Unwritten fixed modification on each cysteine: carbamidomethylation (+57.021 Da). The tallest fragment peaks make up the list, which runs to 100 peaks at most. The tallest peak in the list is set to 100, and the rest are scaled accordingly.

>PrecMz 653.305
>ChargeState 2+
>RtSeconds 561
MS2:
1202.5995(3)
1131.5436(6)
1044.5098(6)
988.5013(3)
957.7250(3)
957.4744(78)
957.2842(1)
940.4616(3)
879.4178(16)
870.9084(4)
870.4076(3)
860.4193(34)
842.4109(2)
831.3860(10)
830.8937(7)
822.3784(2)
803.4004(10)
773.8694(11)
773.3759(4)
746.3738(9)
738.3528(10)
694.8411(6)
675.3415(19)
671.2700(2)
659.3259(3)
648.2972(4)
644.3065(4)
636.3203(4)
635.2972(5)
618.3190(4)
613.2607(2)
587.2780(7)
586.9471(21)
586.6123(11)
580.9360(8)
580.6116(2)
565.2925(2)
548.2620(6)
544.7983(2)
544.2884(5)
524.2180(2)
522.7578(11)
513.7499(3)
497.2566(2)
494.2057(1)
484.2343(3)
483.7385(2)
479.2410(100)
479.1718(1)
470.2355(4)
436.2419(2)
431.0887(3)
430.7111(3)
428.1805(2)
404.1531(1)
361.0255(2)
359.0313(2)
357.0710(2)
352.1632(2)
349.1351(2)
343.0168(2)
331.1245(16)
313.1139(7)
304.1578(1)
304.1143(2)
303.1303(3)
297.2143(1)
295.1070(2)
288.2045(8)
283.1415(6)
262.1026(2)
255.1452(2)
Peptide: SSSSPGGAGSNELR (almost certain)
Chemical formula: C50H84N18O23; Calculated monoisotopic mass: 1304.5957 Da; Cleavages seen: 9 of 13; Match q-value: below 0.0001; Neutral mass: 1304.595 Da; Order not fixed by the main ion series: S10-E12, L13-R14
Marked peaks:
- 262.1026: b3+
- 283.1415: internal PGGA
- 288.2045: y2+
- 331.1245: b4-H2O+
- 349.1351: b4+
- 428.1805: b5-H2O+
- 430.7111: y9++
- 470.2355: y10-H2O++
- 479.2410: y10++
- 513.7499: y11-H2O++
- 522.7578: y11++
- 613.2607: b8-H2O+
- 618.3190: y5+
- 644.3065: prec-H2O++
- 675.3415: y6+
- 746.3738: y7+
- 803.4004: y8+
- 842.4109: y9-H2O+
- 860.4193: y9+
- 957.4744: y10+
- 1044.5098: y11+
- 1131.5436: y12+
Probable second peptide in the scan: SNPNASADDVKSHAESTTK/3 at m/z 653.64, with y4+ 436.2419, y6+ 636.3203, y7+ 773.3759, y9+ 988.5013, y11+ 1202.5995

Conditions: Taxon: Myxococcus xanthus. The proteins underwent trypsin digestion. MS2 spectra: HCD, acquired on Orbitrap Exploris 480.